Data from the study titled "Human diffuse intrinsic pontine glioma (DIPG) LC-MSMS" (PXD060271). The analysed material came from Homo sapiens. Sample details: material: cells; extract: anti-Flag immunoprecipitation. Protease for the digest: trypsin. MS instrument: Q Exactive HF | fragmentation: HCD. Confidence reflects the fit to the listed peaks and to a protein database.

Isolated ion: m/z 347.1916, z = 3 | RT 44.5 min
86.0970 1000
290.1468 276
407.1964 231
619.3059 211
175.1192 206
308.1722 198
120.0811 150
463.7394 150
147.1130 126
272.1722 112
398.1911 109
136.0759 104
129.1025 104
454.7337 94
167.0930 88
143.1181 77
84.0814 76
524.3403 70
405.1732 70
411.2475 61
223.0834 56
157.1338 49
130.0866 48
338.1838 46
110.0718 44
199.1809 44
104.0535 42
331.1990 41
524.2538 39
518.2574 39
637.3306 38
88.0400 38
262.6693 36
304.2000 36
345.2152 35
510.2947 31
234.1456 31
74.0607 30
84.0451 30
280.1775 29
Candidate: LIH(+57.02)TLDDR
Assignment confidence: very likely, 90%
Modified residues: carbamidomethylation on H3 | Chemical formula: C44H74N14O15 | Theoretical neutral mass: 1038.5458 Da | Intensity explained: 64% | Cleavages seen: 7 of 7 | Protein: Serrate RNA effector molecule homolog (SRRT, Q9BXP5) | Residues: 527-534 | Organism: Homo sapiens | Observed mass: 1038.553 Da | Order taken from the database: none
Identified fragments: 175.1192 = y1; 290.1468 = y2; 405.1732 = y3; 518.2574 = y4; 619.3059 = y5; 407.1964 = y6(2+); 463.7394 = y7(2+); 398.1911 = y6-18(2+); 454.7337 = y7-18(2+); 199.1809 = a2; 280.1775 = internal IH(+57.02)-28; 308.1722 = internal IH(+57.02); 74.0607 = immonium T; 86.0970 = immonium L/I; 88.0400 = immonium D; 110.0718 = immonium H